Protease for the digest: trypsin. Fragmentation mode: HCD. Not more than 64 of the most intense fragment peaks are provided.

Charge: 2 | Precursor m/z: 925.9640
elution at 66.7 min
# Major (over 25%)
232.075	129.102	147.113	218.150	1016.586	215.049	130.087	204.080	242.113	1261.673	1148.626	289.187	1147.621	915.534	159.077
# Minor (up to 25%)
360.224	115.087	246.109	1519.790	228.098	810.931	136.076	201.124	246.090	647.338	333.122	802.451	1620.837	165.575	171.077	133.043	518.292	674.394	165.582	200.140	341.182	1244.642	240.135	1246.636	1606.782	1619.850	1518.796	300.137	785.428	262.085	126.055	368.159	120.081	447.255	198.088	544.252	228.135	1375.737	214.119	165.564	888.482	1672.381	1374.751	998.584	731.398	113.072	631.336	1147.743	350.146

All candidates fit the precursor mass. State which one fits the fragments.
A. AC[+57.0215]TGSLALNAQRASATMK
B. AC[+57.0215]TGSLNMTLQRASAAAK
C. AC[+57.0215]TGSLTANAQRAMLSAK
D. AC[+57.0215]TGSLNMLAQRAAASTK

B, peptide AC[+57.0215]TGSLNMTLQRASAAAK. How many b and y ions does each candidate match? 9 for A, 19 for B, 10 for C and 11 for D.

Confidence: near certain
Fragment ions: 129.10 y1-18 | 130.09 y1-17 | 133.04 immonium C(cam) | 147.11 y1 | 159.08 internal TG | 200.14 y2-18 | 201.12 y2-17 | 204.08 a2 | 214.12 internal AAA | 218.15 y2 | 228.10 internal TGS-18 | 228.14 internal LN | 232.08 b2 | 246.09 internal NM | 246.11 internal TGS | 262.09 internal C[+57.0215]T | 289.19 y3 | 333.12 b3 | 360.22 y4 | 447.26 y5 | 518.29 y6 | 631.34 y12^2+ | 674.39 y7 | 731.40 y14^2+ | 785.43 y8-17 | 802.45 y8 | 915.53 y9 | 1016.59 y10 | 1147.62 y11 | 1148.63 y11 13C | 1244.64 y12-17 | 1261.67 y12 | 1374.75 y13 | 1518.80 y15 | 1619.85 y16